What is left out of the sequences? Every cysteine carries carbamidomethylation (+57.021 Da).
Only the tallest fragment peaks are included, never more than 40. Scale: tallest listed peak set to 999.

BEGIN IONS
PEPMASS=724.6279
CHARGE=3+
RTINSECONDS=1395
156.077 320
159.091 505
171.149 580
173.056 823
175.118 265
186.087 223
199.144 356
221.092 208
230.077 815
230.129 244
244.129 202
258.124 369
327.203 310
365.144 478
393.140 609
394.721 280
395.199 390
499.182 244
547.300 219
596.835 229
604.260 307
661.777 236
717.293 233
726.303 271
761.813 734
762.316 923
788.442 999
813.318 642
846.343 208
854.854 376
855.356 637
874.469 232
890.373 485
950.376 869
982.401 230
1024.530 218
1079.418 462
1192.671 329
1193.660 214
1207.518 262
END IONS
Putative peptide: [+43.0058]-EGYAWAEDKEHCEEYGR
Chance of being right: 0.99
Lower-ranked matches: none
Chemical formula: C92H126N26O34S
Monoisotopic mass: 2170.8650 Da
Bond coverage: 12 of 16
From protein: RNA-splicing ligase RtcB homolog (RTCB, Q9Y3I0)
Protein positions: 182-198
Measured neutral mass: 2170.862 Da
What each peak is:
* 762.316 = y(12)^2 13C
* 950.376 = y(7)
* 173.056 = b(1)
* 230.077 = b(2)
* 761.813 = y(12)^2
* 813.318 = y(6)
* 855.356 = y(13)^2 13C
* 393.140 = b(3)
* 159.091 = imm W
* 890.373 = y(14)^2
* 365.144 = a(3)
* 1079.418 = y(8)
* 395.199 = y(3)
* 854.854 = y(13)^2
* 258.124 = internal AW
* 604.260 = y(9)^2
* 175.118 = y(1)
* 1207.518 = y(9)
* 230.129 = internal AW-CO
* 661.777 = y(10)^2
* 717.293 = y(11)-H2O^2
* 221.092 = internal GY
* 846.343 = y(13)-NH3^2
* 244.129 = internal DK

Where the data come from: The material is from Homo sapiens. Experimental condition: material: lung tissue; clinical group: lung squamous cell carcinoma tumor; method: label-free LC-MS/MS, Q Exactive, basic reversed-phase fractionation; fraction: bRPLC fraction 09. Cleavage enzyme: trypsin. Acquired with HCD fragmentation.